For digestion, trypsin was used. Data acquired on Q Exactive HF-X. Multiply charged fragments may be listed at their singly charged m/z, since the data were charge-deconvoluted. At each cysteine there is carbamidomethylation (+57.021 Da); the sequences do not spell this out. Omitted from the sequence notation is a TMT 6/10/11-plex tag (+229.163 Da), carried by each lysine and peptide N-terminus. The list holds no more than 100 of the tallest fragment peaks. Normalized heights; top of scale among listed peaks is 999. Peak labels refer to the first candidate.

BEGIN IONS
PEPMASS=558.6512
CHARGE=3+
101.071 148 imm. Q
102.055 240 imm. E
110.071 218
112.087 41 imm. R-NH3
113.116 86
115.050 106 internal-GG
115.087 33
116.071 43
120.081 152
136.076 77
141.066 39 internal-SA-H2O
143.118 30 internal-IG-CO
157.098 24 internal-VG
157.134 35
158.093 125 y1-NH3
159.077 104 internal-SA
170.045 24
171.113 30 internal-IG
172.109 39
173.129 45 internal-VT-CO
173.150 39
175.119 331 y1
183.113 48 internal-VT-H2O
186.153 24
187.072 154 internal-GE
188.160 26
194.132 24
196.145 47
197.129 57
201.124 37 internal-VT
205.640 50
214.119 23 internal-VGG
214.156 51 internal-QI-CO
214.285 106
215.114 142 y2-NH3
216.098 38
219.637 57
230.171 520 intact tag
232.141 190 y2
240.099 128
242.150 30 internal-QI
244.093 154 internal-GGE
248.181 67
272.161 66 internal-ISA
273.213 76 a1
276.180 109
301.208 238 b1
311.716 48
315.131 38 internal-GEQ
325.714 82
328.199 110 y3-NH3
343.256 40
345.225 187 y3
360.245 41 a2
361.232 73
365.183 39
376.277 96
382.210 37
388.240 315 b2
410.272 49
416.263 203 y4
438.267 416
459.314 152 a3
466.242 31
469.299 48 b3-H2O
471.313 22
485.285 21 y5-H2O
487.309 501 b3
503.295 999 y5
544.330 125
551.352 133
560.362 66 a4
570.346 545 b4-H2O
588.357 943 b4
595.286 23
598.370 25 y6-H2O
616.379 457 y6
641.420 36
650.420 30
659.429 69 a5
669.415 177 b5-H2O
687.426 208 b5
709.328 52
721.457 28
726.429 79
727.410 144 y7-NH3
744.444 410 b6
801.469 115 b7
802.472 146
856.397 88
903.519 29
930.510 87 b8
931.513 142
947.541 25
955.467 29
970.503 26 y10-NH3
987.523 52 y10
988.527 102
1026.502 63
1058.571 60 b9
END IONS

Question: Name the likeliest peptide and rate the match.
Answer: ASVTVGGEQISAIGR [0.99]

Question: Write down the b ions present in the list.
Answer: b1, b2, b3, b4, b5, b6, b7, b8 and b9.